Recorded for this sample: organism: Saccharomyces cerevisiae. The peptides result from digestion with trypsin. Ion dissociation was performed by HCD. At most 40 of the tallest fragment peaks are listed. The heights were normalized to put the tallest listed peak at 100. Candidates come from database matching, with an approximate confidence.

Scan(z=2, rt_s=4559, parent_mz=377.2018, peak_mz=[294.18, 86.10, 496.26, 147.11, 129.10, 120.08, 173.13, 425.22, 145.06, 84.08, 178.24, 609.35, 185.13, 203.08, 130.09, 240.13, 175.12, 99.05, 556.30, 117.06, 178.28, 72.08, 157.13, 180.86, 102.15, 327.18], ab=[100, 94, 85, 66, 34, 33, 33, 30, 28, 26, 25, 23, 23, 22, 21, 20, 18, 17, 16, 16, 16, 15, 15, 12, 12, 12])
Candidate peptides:
#1 GSLAMFK - very high
Modified residues: none
Formula: C34H56N8O9S
Theoretical neutral mass: 752.3891 Da
Precursor error: -0.1 ppm
Intensity explained: 78%
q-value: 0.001
Precursor neutral mass: 752.389 Da
Stretches of unproven order: G1-S2
Fragment matches:
y2: 294.18
immonium L/I: 86.10
y4: 496.26
y1: 147.11
y1-18: 129.10
immonium F: 120.08
y3: 425.22
b2: 145.06
immonium K-17: 84.08
y5: 609.35
internal LA: 185.13
internal AM: 203.08
y1-17: 130.09
b3-18: 240.13
a2: 117.06
internal LA-28: 157.13